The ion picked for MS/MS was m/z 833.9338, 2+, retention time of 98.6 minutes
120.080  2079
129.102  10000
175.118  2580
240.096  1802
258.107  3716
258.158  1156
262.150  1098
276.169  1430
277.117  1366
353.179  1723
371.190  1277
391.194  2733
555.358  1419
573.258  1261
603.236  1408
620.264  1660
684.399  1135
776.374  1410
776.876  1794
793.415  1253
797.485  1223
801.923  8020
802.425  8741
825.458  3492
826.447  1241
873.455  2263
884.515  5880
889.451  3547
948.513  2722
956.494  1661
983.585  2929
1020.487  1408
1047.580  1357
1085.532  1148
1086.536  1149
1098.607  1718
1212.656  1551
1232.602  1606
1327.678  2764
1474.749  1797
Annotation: 175.118 y1+; 948.513 y8+; 1047.580 y9+; 276.169 b2+; 391.194 b3+; 620.264 b5+; 555.358 y5-CH4SO+; 684.399 y6-CH4SO+; 797.485 y7-CH4SO+; 884.515 y8-CH4SO+; 983.585 y9-CH4SO+; 1098.607 y10-CH4SO+; 1212.656 y11-CH4SO+; 1474.749 y13-CH4SO+; 258.158 b2-H2O+; 603.236 b5-NH3+; 1327.678 b12-H2O+; 801.923 parent-CH4SO++; 120.080 imm(F); 802.425 parent-CH4SO++ M+1
Possible peptides: {"KFDNDVSLEIIAM(ox)R": "very likely, 90%"}
Chemical formula: C72H119N19O24S | Bond coverage: 5 of 13 | Observed mass: 1665.853 Da

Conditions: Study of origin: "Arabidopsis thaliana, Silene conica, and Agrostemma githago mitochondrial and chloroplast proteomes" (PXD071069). Sample details: organism: Arabidopsis thaliana; strain: Col-0; material: purified chloroplasts from rosette leaves; time: about 9 weeks after sowing; medium: potting mix, short day (10 h light); extract: PreOmics iST lysis, S-trap tryptic digest. Proteolysis: trypsin. These are HCD spectra acquired on Q Exactive HF.